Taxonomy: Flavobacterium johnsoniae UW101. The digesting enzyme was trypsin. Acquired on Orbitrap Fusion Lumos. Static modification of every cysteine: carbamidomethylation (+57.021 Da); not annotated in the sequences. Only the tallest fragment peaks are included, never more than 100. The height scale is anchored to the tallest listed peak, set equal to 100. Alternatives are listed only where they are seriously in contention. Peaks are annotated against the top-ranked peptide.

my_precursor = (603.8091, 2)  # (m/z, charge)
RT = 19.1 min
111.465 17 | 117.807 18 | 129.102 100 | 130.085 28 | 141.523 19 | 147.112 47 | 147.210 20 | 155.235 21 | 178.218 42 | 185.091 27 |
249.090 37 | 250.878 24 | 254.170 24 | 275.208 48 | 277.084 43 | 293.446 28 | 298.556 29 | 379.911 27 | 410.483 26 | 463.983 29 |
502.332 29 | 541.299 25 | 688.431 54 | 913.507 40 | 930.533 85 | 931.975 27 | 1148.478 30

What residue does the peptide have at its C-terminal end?
K, lysine.

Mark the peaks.
147.112 = y1 +K, 275.208 = y2 +K, 502.332 = y4 +NI, 688.431 = y6 +SV, 930.533 = y8 +NQ, 277.084 = b2 +M(ox)E, 129.102 = y1-H2O, 130.085 = y1-NH3, 913.507 = y8-NH3, 249.090 = a2

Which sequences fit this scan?
M(ox)ENQSVNIKK (99%)

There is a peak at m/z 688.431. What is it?
The peak at m/z 688.431 is y6: the last 6 residues (SVNIKK), charge 1+.

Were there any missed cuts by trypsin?
1 found, after K9.